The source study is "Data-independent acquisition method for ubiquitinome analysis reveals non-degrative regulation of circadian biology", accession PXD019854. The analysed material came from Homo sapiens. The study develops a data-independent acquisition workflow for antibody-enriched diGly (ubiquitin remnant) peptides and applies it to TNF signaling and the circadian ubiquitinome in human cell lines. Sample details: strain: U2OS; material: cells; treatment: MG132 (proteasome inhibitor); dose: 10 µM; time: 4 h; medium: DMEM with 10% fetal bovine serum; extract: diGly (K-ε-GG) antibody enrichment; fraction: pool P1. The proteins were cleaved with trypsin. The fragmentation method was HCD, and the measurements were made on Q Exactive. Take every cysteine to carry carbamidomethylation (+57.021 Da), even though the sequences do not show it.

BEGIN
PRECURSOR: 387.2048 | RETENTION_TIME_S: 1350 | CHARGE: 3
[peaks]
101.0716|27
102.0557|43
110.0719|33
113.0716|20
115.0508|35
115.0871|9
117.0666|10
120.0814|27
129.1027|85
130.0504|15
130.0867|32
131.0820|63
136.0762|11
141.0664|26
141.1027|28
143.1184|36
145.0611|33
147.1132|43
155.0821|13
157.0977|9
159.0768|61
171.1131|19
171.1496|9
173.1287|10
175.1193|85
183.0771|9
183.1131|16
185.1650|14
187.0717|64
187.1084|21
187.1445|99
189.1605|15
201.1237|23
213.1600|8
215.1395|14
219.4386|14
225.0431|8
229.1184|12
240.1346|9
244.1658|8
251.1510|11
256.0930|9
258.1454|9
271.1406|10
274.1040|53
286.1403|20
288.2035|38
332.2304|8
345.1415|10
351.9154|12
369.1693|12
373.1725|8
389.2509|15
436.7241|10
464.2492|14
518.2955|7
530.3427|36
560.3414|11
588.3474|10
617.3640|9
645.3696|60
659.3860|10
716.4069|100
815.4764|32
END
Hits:
#1 ASGEVADK(gg)LR | 90%
Mods: a diglycine remnant of ubiquitin on K8
Theoretical neutral mass: 1158.5993 Da
Precursor error: -5.8 ppm
Backbone bonds with an ion: 7 of 9
From protein: E3 ubiquitin-protein ligase TRAIP (TRAIP, Q9BWF2)
Residues: 217-226
Order taken from the database: A1-S2, G3-E4
Assignments: 175.1193 = y1, 288.2035 = y2, 530.3427 = y3, 645.3696 = y4, 716.4069 = y5, 815.4764 = y6, 159.0768 = b2, 345.1415 = b4, 464.2492 = y7-NH3^2, 141.0664 = b2-H2O, 131.0820 = a2, 256.0930 = int. SGE-H2O, 274.1040 = int. SGE, 286.1403 = int. GEV, 373.1725 = int. SGEV, 102.0557 = imm(E)